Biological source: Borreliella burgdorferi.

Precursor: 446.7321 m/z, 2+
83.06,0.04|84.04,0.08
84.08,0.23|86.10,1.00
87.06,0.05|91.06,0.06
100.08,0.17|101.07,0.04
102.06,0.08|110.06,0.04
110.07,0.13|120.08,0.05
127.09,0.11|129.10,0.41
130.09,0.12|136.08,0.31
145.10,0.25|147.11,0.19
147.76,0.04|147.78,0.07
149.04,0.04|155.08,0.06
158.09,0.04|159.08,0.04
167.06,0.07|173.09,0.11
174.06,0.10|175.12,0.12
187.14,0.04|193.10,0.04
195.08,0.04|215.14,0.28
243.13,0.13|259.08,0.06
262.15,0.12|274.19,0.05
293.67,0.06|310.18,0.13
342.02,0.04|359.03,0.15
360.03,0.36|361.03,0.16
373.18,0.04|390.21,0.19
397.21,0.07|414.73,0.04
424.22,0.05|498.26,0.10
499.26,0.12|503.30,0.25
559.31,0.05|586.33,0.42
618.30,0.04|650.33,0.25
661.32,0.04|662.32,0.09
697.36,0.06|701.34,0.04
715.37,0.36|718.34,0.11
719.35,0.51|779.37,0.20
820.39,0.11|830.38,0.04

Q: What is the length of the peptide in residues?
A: Residues: 7.

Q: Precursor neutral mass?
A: Computed: 891.450 Da. Method: (m/z − 1.00728) × 2.

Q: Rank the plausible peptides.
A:
1. IEM(+15.99)IQSR (0.99)

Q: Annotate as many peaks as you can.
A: 84.04 -> E-H2O immonium | 86.10 -> L/I immonium | 101.07 -> Q immonium | 102.06 -> E immonium | 158.09 -> y1-NH3 | 175.12 -> y1 | 215.14 -> a2 | 243.13 -> b2 | 262.15 -> y2 | 373.18 -> y3-NH3 | 390.21 -> y3 | 414.73 -> precursor-CH4SO++ | 503.30 -> y4 | 586.33 -> y5-CH4SO | 650.33 -> y5 | 715.37 -> y6-CH4SO | 718.34 -> b6 | 779.37 -> y6

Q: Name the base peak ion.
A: At m/z 86.10 the ion is L/I immonium, which denotes the immonium ion of leucine or isoleucine.